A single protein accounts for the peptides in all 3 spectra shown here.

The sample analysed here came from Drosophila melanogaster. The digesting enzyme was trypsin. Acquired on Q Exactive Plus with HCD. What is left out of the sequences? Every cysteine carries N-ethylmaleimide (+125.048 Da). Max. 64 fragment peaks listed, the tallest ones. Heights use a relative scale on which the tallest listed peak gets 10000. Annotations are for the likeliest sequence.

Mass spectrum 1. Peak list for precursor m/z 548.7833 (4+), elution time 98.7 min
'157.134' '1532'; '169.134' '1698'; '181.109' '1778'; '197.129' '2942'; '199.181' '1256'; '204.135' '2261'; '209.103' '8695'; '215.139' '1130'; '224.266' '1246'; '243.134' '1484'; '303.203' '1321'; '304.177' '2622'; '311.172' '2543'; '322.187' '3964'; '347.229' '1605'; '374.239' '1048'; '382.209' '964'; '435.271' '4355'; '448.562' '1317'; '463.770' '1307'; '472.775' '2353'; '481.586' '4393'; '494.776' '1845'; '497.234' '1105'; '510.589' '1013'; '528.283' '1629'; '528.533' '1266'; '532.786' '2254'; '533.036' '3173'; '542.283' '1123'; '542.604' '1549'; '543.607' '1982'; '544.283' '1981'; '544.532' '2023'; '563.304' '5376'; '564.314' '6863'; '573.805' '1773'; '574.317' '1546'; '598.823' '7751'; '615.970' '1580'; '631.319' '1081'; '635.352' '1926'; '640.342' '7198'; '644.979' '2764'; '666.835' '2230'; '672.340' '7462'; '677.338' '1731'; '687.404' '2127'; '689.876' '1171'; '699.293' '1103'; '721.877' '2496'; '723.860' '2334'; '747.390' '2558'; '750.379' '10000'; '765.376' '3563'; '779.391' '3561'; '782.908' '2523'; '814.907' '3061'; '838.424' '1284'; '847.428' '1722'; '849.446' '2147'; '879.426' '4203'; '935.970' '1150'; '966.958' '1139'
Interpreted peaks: 750.379 = b7, 209.103 = b2, 598.823 = y10++, 672.340 = y11++, 640.342 = y11-CH4SO++, 564.314 = b5, 563.304 = y9++, 481.586 = y12+++, 435.271 = b4, 879.426 = y15++, 322.187 = b3, 779.391 = y13++, 533.036 = precursor-CH4SO++++ M+1, 814.907 = y14++, 644.979 = b17+++, 304.177 = b3-H2O, 747.390 = y13-CH4SO++, 782.908 = y14-CH4SO++, 721.877 = y12++, 532.786 = precursor-CH4SO++++, 849.446 = b8, 544.532 = precursor-NH3++++, 543.607 = y14+++, 544.283 = precursor-H2O++++, 635.352 = b6, 494.776 = y8++, 181.109 = a2, 847.428 = y15-CH4SO++, 347.229 = y3, 615.970 = b16+++, 243.134 = LE internal, 448.562 = y11+++, 689.876 = y12-CH4SO++, 935.970 = y16++, 966.958 = b17++, 215.139 = LE-CO internal
Putative peptide: HALLEADVM(+15.99)AHQDRIESIK (almost certain)

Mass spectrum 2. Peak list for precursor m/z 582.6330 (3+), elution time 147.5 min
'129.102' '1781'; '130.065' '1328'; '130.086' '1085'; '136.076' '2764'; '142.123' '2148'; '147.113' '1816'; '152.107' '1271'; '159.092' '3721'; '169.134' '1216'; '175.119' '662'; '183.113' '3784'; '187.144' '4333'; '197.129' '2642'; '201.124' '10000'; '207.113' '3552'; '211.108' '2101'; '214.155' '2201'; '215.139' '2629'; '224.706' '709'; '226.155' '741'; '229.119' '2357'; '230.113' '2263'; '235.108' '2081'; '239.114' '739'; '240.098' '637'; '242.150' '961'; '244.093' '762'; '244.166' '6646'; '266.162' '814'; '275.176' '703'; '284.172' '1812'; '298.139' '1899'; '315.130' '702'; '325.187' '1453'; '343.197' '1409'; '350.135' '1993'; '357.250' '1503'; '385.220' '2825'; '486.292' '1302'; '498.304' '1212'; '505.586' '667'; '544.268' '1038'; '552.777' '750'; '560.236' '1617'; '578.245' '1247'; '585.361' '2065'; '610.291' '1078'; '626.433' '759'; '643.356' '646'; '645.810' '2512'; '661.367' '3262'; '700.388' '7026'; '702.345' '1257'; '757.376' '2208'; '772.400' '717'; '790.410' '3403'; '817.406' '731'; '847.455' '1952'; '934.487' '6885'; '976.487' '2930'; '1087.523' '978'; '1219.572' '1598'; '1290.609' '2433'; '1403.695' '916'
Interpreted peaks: 187.144 = a2, 159.092 = immonium W, 790.410 = y6, 661.367 = y5, 976.487 = y7, 385.220 = y3, 136.076 = immonium Y, 197.129 = b2-H2O, 215.139 = b2, 645.810 = y10++, 1290.609 = y10, 230.113 = TQ internal, 757.376 = y12-H2O++, 214.155 = QI-CO internal, 147.113 = y1, 284.172 = y2, 129.102 = y1-H2O, 1219.572 = y9, 325.187 = b3-H2O, 343.197 = b3, 702.345 = y11++, 498.304 = y4, 130.086 = y1-NH3, 610.291 = y9++, 544.268 = y8-NH3++, 1087.523 = y8-NH3, 242.150 = QI internal, 1403.695 = y11, 266.162 = y2-H2O, 244.093 = DQ internal, 552.777 = y8++, 239.114 = TH internal, 772.400 = y6-H2O, 315.130 = ADQ internal, 643.356 = y5-H2O
Putative peptide: LTQIADQWEYLTHK (almost certain)

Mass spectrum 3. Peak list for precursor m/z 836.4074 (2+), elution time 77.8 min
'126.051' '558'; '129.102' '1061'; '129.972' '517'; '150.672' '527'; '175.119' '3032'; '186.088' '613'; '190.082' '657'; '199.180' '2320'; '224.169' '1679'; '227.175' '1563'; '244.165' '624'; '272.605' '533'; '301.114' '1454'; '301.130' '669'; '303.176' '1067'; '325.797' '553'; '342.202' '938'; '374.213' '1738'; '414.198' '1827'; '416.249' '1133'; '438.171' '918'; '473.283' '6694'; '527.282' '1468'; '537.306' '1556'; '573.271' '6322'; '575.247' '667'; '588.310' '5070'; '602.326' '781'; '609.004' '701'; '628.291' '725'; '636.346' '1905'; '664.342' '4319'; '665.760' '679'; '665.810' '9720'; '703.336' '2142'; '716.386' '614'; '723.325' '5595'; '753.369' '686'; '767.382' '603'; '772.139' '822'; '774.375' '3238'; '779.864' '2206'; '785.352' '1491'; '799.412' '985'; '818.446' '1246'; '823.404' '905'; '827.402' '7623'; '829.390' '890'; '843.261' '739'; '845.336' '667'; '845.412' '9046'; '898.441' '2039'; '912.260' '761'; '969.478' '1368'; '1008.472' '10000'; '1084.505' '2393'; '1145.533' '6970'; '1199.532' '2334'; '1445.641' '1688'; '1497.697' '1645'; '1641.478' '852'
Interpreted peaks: 1008.472 = y9, 665.810 = y12++, 845.412 = y8, 827.402 = b7, 1145.533 = y10, 473.283 = y4, 573.271 = y10++, 723.325 = y13++, 588.310 = y5, 664.342 = b6, 774.375 = y7, 175.119 = y1, 1084.505 = b10, 1199.532 = b11, 199.180 = a2, 779.864 = y14++, 703.336 = y6, 898.441 = b8, 636.346 = a6, 414.198 = IDGQ internal, 374.213 = y3, 1445.641 = y13, 1497.697 = b14, 227.175 = b2, 527.282 = b5, 301.114 = DGQ internal, 969.478 = b9, 303.176 = y2, 799.412 = a7, 342.202 = b3, 438.171 = DGQH internal, 628.291 = y11-H2O++, 301.130 = HY internal, 186.088 = GQ internal
Putative peptide: LIDGQHYAADDVAQR (almost certain)

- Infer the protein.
  Spectrin alpha chain (alpha-Spec, P13395).